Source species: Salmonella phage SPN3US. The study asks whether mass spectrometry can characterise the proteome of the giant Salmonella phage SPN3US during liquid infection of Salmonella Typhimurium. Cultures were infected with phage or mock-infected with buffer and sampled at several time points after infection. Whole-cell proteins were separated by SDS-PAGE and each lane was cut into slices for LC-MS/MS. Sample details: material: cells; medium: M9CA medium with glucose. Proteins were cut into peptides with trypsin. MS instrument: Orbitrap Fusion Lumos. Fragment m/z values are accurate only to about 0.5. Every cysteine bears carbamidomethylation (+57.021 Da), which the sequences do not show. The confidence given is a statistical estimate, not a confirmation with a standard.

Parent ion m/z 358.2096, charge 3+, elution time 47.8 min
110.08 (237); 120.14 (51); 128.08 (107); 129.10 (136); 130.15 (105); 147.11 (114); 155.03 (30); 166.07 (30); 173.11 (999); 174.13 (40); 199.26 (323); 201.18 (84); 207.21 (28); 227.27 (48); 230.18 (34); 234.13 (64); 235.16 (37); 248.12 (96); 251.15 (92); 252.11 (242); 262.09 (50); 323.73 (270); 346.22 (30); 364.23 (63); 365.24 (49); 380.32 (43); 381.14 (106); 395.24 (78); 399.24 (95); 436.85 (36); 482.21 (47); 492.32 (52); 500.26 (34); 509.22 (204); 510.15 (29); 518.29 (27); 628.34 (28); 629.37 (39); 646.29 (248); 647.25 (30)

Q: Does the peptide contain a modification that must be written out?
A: Negative.

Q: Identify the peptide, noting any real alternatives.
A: {"SILIHNFTK": 0.99}

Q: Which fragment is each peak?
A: 110.08: H immonium, 120.14: F immonium, 129.10: y_1-H2O, 147.11: y_1, 173.11: a_2, 201.18: b_2, 230.18: y_2-H2O, 248.12: y_2, 323.73: y_5(2+), 380.32: y_6(2+), 395.24: y_3, 436.85: y_7(2+), 509.22: y_4, 510.15: y_4 isotope, 628.34: y_5-H2O, 646.29: y_5, 647.25: y_5 isotope

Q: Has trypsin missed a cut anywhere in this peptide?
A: No site was missed.